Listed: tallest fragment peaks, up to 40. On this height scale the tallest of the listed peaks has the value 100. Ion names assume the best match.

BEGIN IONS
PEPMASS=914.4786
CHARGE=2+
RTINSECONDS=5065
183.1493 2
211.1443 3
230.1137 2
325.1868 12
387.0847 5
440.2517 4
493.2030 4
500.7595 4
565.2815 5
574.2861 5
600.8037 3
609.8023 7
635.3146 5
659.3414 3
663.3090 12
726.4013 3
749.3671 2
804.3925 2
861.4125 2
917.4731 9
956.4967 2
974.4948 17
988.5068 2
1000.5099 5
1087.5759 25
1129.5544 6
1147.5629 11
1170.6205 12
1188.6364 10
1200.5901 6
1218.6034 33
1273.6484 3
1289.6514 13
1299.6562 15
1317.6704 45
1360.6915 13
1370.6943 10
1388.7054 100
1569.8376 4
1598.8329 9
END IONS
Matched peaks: {"230.1137": "y2", "440.2517": "y4", "663.3090": "b6", "861.4125": "b8", "974.4948": "b9", "1087.5759": "b10", "1188.6364": "b11", "1317.6704": "b12", "659.3414": "b12^2", "1388.7054": "b13", "1598.8329": "b15", "325.1868": "y3-18", "956.4967": "b9-18", "1170.6205": "b11-18", "1299.6562": "b12-18", "1370.6943": "b13-18", "635.3146": "a6", "183.1493": "PL-28 internal", "211.1443": "PL internal", "493.2030": "PEEH internal"}
Best hit: VAPEEHPTLLTEAPLNP
Confidence: 99%
Mass error: +0.7 ppm
Matched intensity: 67%
Neutral mass: 1826.943 Da

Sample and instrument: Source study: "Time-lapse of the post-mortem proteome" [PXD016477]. The analysed material came from Mus musculus. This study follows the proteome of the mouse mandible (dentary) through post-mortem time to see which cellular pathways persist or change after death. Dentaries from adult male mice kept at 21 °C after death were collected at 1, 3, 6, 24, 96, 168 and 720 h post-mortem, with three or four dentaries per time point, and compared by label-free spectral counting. Dentaries cleaned, crushed, HCl-demineralised; pellet resuspended in ammonium bicarbonate/DTT/urea, trypsin digested; nano-LC C18 120 min gradient on Q Exactive, DDA top-10, label-free spectral counting. Experimental condition: strain: CBB6F1; material: mandible (dentary); genotype: wild type; treatment: post-mortem at 21 °C; time: 24 h post-mortem. enzyme=trypsin. Recorded on Q Exactive.